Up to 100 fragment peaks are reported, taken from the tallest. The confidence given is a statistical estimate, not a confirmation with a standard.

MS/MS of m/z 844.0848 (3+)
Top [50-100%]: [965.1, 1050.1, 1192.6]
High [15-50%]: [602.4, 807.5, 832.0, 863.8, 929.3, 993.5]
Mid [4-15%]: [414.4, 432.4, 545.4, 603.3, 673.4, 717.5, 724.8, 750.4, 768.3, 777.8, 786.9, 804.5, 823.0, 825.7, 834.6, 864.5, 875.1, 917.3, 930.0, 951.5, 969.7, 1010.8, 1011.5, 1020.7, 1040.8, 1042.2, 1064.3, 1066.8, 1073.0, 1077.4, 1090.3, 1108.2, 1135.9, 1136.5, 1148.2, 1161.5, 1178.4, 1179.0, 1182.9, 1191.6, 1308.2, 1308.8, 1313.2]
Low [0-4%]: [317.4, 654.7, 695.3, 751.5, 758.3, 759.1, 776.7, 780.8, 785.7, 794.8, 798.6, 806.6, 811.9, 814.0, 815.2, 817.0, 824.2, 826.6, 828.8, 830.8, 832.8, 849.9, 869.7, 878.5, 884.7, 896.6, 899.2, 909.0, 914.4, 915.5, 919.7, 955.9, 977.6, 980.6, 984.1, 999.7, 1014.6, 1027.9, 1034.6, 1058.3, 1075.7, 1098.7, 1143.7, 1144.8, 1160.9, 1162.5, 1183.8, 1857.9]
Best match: FPDATANPYLAFSAM[+15.9949]LMAGLDGIK [99%]
PTMs: oxidation on M15 | Elemental formula: C115H176N26O34S2 | Monoisotopic mass: 2529.2284 Da | Precursor mass error: +1.7 ppm | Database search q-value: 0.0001 | Observed mass: 2529.233 Da | Order not shown by the fragments: F1-N7, P8-Y9, S13-M15, G22-K24
Peak annotations:
* 1050.1 = b20^2
* 602.4 = y6
* 993.5 = b19^2
* 863.8 = b16^2
* 929.3 = b17^2
* 807.5 = b15^2
* 673.4 = y7
* 804.5 = y8
* 724.8 = b14-H2O^2
* 1135.9 = y11 or b22^2
* 432.4 = y4
* 777.8 = y15^2
* 1090.3 = b10
* 1308.8 = b12
* 1161.5 = b11
* 545.4 = y5
* 717.5 = b7
* 317.4 = y3
* 1857.9 = b17
* 1162.5 = b11+i
* 977.6 = b9

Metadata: Organisms in this study: Bathymodiolus thermophilus and Bathymodiolus azoricus. Conditions of this sample: material: gill tissue. The protein sample was treated with trypsin for digestion. Low-resolution MS/MS; allow 0.5 m/z on fragment masses.